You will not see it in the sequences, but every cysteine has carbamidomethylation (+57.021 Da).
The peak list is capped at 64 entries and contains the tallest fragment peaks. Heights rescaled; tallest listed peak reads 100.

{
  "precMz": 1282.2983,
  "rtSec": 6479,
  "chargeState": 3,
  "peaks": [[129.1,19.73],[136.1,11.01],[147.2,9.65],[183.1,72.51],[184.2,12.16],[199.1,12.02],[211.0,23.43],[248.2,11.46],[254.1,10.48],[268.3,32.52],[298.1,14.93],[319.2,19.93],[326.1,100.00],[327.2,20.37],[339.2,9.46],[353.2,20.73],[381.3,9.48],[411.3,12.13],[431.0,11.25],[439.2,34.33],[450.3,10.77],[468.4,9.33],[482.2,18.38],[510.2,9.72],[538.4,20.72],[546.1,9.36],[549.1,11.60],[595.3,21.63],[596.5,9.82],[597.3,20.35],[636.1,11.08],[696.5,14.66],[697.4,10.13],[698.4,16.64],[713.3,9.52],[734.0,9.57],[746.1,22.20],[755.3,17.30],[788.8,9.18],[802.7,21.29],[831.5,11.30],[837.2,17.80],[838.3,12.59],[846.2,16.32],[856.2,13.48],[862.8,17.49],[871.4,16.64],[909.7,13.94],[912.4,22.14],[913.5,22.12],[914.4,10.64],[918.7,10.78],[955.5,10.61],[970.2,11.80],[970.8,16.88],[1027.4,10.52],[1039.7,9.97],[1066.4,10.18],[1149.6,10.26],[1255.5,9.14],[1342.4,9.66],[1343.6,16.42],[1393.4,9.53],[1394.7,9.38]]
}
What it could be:
* GVPIDLVTDQTSAHDPLSYLPIGISVEDWEDYATK | 90%
Molecular formula: C173H262N40O59
Theoretical neutral mass: 3843.8731 Da
Share of listed intensity explained: 22%
Bond coverage: 11 of 34
Neutral mass: 3843.873 Da
Fragment annotation: 129.1 [a2 or y1-H2O], 136.1 [Imm-Y], 147.2 [y1], 248.2 [y2], 254.1 [b3], 319.2 [y3], 339.2 [a4], 482.2 [y4 or b5], 595.3 [b6], 597.3 [y5], 871.4 [b17-H2O++], 912.4 [y7], 918.7 [y16++], 1027.4 [y8], 1255.5 [y10], 1342.4 [y11]

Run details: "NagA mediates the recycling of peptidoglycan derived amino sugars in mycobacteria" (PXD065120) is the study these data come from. Biological source: Mycolicibacterium smegmatis. Conditions of this sample: material: whole cells; medium: Middlebrook 7H9; time: mid-exponential phase (OD600 0.8); genotype: nagA deletion mutant. The digest was prepared with trypsin. MS used: Orbitrap Fusion. Low-resolution MS/MS; allow 0.5 m/z on fragment masses.